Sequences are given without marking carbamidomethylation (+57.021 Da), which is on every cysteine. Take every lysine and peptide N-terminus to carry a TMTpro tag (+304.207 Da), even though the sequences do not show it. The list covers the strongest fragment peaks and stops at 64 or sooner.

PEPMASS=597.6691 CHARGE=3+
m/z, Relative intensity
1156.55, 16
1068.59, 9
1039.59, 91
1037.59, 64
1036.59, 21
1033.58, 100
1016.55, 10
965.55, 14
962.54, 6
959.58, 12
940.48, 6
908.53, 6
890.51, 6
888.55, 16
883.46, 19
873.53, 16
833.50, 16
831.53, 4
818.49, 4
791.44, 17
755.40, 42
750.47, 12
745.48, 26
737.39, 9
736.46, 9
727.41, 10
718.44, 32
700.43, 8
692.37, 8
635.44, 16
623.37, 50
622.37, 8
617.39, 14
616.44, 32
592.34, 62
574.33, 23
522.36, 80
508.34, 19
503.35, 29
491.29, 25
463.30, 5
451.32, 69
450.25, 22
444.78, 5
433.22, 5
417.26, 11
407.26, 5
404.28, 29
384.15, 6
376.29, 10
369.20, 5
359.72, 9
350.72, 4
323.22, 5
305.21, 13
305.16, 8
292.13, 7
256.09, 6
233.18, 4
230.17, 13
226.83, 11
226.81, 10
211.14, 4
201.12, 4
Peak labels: 451.32 is y1; 522.36 is y2; 635.44 is y3; 750.47 is y4; 908.53 is y6; 1036.59 is y7; 491.29 is b1; 592.34 is b2; 755.40 is b3; 883.46 is b4; 940.48 is b5; 1156.55 is b7; 833.50 is y5-H2O; 417.26 is y5-H2O^2+; 574.33 is b2-H2O; 737.39 is b3-H2O; 463.30 is a1; 727.41 is a3; 305.21 is cleaved tag
ID: WTYQGTDLAK (prob. 99%)
PTMs: only the fixed ones
Elemental formula: C70[13C]14H129N15[15N]4O23
Monoisotopic mass: 1789.9860 Da
Explained intensity: 37%
Bonds covered: 9 of 9
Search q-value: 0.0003
Source protein: ABC-type thiamine transport protein, ATP-binding (thiQ, Q6MQ85)
Protein positions: 55-64
Organism: Bdellovibrio bacteriovorus
Observed mass: 1789.985 Da
Looks chimeric with: VVNTLGAPIDGK (3+), giving 503.35 is b2; 508.34 is y2; 617.39 is b3; 623.37 is y3; 718.44 is b4; 736.46 is y4; 831.53 is b5; 888.55 is b6; 959.58 is b7

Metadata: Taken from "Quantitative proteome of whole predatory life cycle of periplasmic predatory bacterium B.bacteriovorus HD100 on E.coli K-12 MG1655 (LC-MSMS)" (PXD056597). In terms of species, the sample is from Bdellovibrio bacteriovorus HD100. Conditions of this sample: strain: HD100 and K-12 MG1655; material: cell pellet; genotype: wild type; medium: Ca/HEPES buffer. Digestion protease: trypsin. The instrument used was Orbitrap Fusion Lumos.